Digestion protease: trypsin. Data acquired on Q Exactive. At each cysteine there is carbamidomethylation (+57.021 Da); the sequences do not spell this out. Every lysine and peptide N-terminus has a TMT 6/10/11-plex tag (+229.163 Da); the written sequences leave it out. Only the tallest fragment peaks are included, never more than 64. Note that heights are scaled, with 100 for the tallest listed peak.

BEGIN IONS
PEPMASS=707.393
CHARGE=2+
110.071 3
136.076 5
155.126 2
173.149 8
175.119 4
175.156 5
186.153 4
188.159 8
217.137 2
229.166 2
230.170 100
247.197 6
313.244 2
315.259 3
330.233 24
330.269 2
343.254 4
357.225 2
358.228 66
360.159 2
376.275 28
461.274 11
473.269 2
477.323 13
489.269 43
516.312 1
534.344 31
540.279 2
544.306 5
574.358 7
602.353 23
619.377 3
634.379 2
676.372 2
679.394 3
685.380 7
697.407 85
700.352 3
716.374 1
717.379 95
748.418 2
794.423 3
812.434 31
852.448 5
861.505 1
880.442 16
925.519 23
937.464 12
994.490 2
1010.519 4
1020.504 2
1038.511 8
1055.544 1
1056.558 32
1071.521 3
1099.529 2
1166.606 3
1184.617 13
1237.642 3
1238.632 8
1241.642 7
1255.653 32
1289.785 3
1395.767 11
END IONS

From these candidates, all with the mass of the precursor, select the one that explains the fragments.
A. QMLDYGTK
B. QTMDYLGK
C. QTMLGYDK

Best fit: A

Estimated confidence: 99%
Fragment ions:
  230.17 whole tag
  717.38 b4
  697.41 y4
  358.23 b1
  489.27 b2
  1056.56 y7
  534.34 y3
  812.43 y5
  376.28 y1
  330.23 a1
  925.52 y6
  602.35 b3
  880.44 b5
  477.32 y2
  937.46 b6
  461.27 a2
  1038.51 b7
  574.36 a3
  852.45 a5
  136.08 immonium Y
  1010.52 a7
  679.39 y4-H2O
  700.35 b4-NH3
  794.42 y5-H2O
  1020.50 b7-H2O
  360.16 internal-MLD